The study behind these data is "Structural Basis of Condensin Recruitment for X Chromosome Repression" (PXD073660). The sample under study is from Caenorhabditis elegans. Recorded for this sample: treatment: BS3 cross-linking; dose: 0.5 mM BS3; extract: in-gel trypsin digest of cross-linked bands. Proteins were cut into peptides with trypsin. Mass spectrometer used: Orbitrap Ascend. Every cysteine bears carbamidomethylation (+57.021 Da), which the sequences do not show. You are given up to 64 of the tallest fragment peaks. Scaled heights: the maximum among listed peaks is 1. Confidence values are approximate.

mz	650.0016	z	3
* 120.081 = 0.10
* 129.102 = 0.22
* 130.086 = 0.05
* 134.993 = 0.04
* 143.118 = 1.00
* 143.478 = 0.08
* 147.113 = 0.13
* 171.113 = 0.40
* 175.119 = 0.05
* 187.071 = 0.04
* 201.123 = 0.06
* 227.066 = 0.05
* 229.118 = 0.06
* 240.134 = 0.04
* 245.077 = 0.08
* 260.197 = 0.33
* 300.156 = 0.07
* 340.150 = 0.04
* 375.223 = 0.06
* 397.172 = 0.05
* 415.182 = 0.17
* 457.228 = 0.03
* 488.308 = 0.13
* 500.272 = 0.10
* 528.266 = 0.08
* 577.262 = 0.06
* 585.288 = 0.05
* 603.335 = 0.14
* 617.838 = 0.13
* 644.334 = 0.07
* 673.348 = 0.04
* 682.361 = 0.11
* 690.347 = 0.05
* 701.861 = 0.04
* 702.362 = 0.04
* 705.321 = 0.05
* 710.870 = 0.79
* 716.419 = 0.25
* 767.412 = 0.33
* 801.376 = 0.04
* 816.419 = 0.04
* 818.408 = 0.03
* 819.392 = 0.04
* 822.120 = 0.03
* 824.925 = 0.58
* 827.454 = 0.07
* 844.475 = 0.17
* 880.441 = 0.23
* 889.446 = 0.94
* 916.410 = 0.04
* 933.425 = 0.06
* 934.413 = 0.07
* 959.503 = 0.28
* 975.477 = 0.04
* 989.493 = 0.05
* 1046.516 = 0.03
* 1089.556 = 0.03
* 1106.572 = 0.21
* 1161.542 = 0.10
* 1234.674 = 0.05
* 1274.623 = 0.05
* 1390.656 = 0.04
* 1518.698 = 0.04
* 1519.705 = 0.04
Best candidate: GIEDLGEKFN[+0.9840]QLDLDLK
Reliability: 95%
Molecular formula: C86H138N20O31 | Calculated mass: 1946.9837 Da | Matched intensity: 87% | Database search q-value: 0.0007 | Protein match: Mitotic chromosome and X-chromosome-associated protein mix-1 (mix-1, Q09591) | Position in protein: 260-276 | Protein's organism: Caenorhabditis elegans | Neutral mass: 1946.983 Da | Order not fixed by the main ion series: G1-I2
Annotated peaks:
mz,ion
147.113,y1
260.197,y2
375.223,y3
488.308,y4
603.335,y5
716.419,y6
844.475,y7
959.503,y8
1106.572,y9
1234.674,y10
617.838,y10(2+)
682.361,y11(2+)
710.870,y12(2+)
767.412,y13(2+)
824.925,y14(2+)
889.446,y15(2+)
171.113,b2
300.156,b3
415.182,b4
528.266,b5
585.288,b6
989.493,b9
129.102,y1-H2O
130.086,y1-NH3
827.454,y7-NH3
1089.556,y9-NH3
701.861,y12-H2O(2+)
702.362,y12-NH3(2+)
816.419,y14-NH3(2+)
880.441,y15-H2O(2+)
397.172,b4-H2O
143.118,a2
500.272,a5
187.071,internal GE
201.123,internal DL-CO
227.066,internal ED-H2O
229.118,internal DL
245.077,internal ED
457.228,internal LDLD
120.081,imm F